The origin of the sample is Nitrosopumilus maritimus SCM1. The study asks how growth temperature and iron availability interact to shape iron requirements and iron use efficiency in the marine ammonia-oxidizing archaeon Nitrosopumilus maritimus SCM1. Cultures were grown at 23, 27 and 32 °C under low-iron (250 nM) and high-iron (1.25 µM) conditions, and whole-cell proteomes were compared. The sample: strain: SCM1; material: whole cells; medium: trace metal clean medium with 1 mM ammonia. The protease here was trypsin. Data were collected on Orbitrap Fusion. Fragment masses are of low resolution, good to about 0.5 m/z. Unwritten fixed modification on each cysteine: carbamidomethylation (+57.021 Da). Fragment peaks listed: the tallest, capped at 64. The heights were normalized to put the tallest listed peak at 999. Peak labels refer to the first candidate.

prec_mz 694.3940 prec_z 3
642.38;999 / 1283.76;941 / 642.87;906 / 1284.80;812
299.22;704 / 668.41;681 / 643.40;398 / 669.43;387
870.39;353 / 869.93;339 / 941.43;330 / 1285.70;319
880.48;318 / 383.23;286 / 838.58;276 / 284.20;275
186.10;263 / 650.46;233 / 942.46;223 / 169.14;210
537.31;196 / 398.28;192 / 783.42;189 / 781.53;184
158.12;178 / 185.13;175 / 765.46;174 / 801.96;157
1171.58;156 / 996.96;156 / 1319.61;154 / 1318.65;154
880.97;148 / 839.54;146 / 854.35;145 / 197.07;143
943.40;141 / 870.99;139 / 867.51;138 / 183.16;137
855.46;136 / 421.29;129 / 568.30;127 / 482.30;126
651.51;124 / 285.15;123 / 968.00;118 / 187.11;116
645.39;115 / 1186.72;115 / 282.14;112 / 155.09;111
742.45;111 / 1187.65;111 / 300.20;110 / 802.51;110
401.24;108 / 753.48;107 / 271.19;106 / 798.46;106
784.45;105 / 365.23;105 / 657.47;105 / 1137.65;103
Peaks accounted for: 158.12 a2+, 169.14 b2-NH3+, 186.10 b2+, 271.19 a3+, 282.14 b3-NH3+, 299.22 b3+, 398.28 b4+, 642.38 y11++, 645.39 y5+, 742.45 y13++ or y6-H2O+, 781.53 b8-NH3+, 783.42 b15++, 798.46 b8+, 968.00 b18++, 1186.72 y10+, 1283.76 y11+, 1284.80 y11+ M+1
Leading candidate: NALVVTTVPPELSDKWLAK
Certainty: 0.99
Elemental formula: C96H157N23O28 | Theoretical neutral mass: 2080.1568 Da | Precursor mass error: +1.6 ppm | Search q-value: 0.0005 | Protein: Iron-containing alcohol dehydrogenase (Nmar_1110, A9A4M8) | Observed mass: 2080.160 Da | Order not fixed by the main ion series: N1-A2, V5-V8, P10-D14, W16-A18